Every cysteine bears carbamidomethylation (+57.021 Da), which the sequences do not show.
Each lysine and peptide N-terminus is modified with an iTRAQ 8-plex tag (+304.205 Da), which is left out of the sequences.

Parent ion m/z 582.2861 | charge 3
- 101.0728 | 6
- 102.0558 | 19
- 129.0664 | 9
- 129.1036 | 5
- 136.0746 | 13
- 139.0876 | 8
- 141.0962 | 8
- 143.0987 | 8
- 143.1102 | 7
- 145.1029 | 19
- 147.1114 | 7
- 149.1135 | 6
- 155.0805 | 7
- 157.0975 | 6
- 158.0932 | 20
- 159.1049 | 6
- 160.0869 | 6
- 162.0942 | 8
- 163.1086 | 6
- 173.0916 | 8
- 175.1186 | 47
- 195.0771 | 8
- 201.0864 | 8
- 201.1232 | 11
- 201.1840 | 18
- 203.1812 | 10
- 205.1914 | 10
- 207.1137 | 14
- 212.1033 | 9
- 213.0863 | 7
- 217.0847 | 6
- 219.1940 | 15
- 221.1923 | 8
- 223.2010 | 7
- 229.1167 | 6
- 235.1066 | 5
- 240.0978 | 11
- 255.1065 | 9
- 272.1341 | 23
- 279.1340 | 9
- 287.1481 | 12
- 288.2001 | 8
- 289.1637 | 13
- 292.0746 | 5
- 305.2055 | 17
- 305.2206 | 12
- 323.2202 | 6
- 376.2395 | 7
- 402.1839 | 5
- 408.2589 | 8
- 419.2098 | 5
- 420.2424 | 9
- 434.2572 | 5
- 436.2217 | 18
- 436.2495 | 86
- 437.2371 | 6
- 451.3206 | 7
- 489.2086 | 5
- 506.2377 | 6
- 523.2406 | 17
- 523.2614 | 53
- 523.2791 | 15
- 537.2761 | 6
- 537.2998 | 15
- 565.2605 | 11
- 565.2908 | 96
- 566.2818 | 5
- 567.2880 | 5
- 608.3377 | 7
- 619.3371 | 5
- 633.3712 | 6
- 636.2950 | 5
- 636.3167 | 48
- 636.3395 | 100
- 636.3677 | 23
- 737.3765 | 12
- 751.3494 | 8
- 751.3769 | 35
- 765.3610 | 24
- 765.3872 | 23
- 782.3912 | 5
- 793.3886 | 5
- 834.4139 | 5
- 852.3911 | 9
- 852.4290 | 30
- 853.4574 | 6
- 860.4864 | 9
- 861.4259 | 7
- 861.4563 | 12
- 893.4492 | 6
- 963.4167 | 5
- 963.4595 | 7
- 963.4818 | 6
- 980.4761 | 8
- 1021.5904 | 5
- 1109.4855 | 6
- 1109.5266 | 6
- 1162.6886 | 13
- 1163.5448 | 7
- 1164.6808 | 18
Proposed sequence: MEAEQTDLSFNR (99%)
Modified residues: only the fixed ones
Molecular formula: C66[13C]7H117N20[15N]O26S
Calculated mass: 1743.8405 Da
Precursor mass error: -2.3 ppm
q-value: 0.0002
Protein match: Beta-2-microglobulin (B2M, Q5MGS7)
Species: Felis catus
Observed mass: 1743.836 Da
Order not fixed by the main ion series: none
Marked peaks: {"y1": 175.1186, "y2": 289.1637, "y3": 436.2217, "y4": 523.2614, "y6": 751.3769, "y7": 852.4290, "y8": 980.4761, "b1": 436.2495, "b2": 565.2908, "b3": 636.3395, "b4": 765.3872, "b5": 893.4492, "b7": 1109.5266, "y1-NH3": 158.0932, "y2-NH3": 272.1341, "y3-NH3": 419.2098, "y4-NH3": 506.2377, "y7-H2O": 834.4139, "y8-NH3": 963.4595, "y10-NH3": 1163.5448, "a1": 408.2589, "a2": 537.2998, "a3": 608.3377, "EA-CO internal": 173.0916, "EA internal": 201.0864, "LS internal": 201.1232, "SF-CO internal": 207.1137, "TD internal": 217.0847, "SF internal": 235.1066, "immonium Q": 101.0728, "immonium E": 102.0558}

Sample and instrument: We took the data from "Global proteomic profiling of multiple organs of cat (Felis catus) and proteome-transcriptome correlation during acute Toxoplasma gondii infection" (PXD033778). Biological source: Felis catus. The sample: time: 7 days post-infection. Proteins were proteolysed with trypsin. Instrument for these spectra: TripleTOF 5600.